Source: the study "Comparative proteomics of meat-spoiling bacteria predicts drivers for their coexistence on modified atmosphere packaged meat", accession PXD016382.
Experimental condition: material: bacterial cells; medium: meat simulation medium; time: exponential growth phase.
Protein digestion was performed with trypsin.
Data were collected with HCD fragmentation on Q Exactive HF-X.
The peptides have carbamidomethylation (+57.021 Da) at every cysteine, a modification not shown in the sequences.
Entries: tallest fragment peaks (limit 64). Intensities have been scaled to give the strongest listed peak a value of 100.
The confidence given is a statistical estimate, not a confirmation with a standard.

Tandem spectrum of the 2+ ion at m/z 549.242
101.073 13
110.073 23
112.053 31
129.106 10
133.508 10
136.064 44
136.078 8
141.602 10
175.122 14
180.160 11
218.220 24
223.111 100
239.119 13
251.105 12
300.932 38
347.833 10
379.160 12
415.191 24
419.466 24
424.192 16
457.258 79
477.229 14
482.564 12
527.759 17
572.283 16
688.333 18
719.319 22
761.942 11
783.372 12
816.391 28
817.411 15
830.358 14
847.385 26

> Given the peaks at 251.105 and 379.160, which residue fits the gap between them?
Between the peaks lies a gap of 128.055, matching glutamine (Q), for which the residue mass is 128.059.

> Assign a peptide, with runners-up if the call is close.
SYQM[Oxidation]DPANR
Certainty: 90%

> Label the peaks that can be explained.
136.078 = immonium Y; 175.122 = y1; 223.111 = a2; 251.105 = b2; 379.160 = b3; 415.191 = y7-H2O++; 424.192 = y7++; 457.258 = y4; 572.283 = y5; 719.319 = y6; 830.358 = y7-NH3; 847.385 = y7

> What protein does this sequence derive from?
Delta-aminolevulinic acid dehydratase (hemB, A0A291KIZ4, Brochothrix thermosphacta), residues 224 to 232.

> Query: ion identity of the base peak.
Identity of m/z 223.111: a2 - the first 2 residues (SY), charge 1+, minus CO.